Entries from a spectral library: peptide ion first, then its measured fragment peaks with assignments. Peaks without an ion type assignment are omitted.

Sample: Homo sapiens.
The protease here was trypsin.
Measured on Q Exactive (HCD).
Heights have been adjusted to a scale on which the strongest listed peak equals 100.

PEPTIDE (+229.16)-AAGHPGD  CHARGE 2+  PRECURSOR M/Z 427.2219
155.082 33 internal PG
191.066 4 y2
230.170 21 cleaved tag
270.108 2 y3-H2O
273.212 8 a1
283.666 9 b4 2+
288.119 69 y3
301.208 24 b1
344.249 8 a2
360.704 1 b6 2+
372.244 30 b2
401.271 4 a3
429.266 100 b3
538.330 72 a4
566.325 42 b4
Match probability: 98%